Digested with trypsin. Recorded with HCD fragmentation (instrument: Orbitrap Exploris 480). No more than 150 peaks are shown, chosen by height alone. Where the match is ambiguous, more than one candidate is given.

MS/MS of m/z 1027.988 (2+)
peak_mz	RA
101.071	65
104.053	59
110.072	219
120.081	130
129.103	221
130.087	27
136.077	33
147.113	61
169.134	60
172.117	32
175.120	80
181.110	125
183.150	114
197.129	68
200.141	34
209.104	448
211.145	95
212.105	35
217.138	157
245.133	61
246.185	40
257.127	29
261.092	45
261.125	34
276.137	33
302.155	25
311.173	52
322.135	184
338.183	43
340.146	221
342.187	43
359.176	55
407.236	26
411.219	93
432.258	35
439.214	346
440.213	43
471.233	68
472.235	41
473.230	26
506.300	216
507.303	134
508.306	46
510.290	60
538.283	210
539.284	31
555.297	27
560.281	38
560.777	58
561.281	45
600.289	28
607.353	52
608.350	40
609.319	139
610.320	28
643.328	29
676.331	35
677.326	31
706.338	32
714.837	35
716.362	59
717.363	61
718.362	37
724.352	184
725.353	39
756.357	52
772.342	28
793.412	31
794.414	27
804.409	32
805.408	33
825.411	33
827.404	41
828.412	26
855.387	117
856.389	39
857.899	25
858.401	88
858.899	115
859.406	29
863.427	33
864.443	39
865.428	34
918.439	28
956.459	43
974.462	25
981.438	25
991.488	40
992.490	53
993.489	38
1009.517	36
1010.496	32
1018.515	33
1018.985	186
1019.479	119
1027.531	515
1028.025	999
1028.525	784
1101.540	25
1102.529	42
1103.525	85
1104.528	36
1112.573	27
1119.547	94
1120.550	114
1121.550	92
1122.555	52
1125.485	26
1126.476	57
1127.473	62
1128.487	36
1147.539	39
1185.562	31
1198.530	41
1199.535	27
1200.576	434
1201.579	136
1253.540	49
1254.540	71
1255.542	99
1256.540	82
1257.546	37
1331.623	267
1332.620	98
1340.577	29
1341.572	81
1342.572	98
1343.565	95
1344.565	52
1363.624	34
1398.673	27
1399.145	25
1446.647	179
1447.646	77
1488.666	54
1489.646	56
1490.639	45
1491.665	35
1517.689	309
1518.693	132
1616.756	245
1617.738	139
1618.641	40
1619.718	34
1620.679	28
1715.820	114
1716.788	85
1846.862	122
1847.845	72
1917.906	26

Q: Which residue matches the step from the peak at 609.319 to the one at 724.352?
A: Gap of 115.033 observed, consistent with residue mass 115.027 for aspartate (D).

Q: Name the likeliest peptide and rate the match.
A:
1) HAMVVADMPFMTYETGVR - confident, 99%

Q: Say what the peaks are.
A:
| m/z | ion |
|---|---|
| 209.10 | b2 |
| 1200.58 | y10 |
| 439.21 | b4 |
| 1517.69 | y13 |
| 1331.62 | y11 |
| 1616.76 | y14 |
| 340.15 | b3 |
| 110.07 | imm H |
| 538.28 | b5 |
| 1018.99 | prec-H2O(2+) |
| 724.35 | b7 |
| 322.14 | b3-H2O |
| 1446.65 | y12 |
| 609.32 | b6 |
| 1201.58 | y10 M+1 |
| 1518.69 | y13 M+1 |
| 120.08 | imm F |
| 181.11 | a2 |
| 1846.86 | y16 |
| 1019.48 | prec-H2O(2+) M+1 |
| 855.39 | b8 |
| 1715.82 | y15 |
| 1332.62 | y11 M+1 |
| 411.22 | a4 |
| 1103.53 | y9 |
| 175.12 | y1 |
| 1447.65 | y12 M+1 |
| 510.29 | a5 |
| 104.05 | imm M |
| 440.21 | b4 M+1 |
| 956.46 | y8 |
| 725.35 | b7 M+1 |
| 856.39 | b8 M+1 |
| 1104.53 | y9 M+1 |
| 432.26 | y4 |
| 825.41 | y7 |
| 136.08 | imm Y |
| 706.34 | b7-H2O |
| 539.28 | b5 M+1 |
| 610.32 | b6 M+1 |
| 1917.91 | y17 |
| 302.16 | AMV internal |